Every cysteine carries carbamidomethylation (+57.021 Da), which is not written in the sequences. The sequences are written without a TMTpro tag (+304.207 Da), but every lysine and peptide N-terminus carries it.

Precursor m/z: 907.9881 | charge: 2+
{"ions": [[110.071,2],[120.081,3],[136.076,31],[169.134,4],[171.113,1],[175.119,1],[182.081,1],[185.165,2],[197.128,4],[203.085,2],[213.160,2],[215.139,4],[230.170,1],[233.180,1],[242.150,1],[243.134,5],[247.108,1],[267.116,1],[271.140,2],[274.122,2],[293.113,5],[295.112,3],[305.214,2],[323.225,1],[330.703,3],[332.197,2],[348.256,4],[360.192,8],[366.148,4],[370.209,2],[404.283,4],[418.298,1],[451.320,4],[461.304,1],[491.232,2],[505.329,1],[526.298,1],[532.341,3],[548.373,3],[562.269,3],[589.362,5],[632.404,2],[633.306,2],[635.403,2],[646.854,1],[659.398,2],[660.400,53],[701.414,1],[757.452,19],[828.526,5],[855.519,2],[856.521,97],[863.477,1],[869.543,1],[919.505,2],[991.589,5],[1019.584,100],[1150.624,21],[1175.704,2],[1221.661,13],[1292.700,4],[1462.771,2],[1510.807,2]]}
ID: VGAGAPVYMAAVLEY, 99%
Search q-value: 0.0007 | Precursor neutral mass: 1813.962 Da | Specificity: one end was not made by the enzyme | Order not shown by the fragments: V12-E14
Peak annotations: 136.076 -> imm. Y, 169.134 -> PV-CO internal, 171.113 -> AV internal, 182.081 -> y1, 185.165 -> VL-CO internal, 197.128 -> PV internal, 203.085 -> MA internal, 213.160 -> VL internal, 215.139 -> LE-CO internal, 242.150 -> AAV internal, 243.134 -> LE internal, 267.116 -> YM-CO internal, 274.122 -> MAA internal, 293.113 -> y2-H2O, 295.112 -> YM internal, 305.214 -> tag ion, 360.192 -> PVY internal, 366.148 -> YMA internal, 404.283 -> b1, 461.304 -> b2, 491.232 -> PVYM internal, 532.341 -> b3, 562.269 -> PVYMA internal, 589.362 -> b4, 632.404 -> a5, 633.306 -> PVYMAA internal, 660.400 -> b5, 757.452 -> b6, 828.526 -> a7, 856.521 -> b7, 991.589 -> a8, 1019.584 -> b8, 1150.624 -> b9, 1221.661 -> b10, 1292.700 -> b11

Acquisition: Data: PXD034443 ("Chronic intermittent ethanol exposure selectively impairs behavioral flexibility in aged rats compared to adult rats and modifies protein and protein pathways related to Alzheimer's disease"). Species sampled: Rattus norvegicus. The protease here was trypsin. Instrument: Q Exactive HF.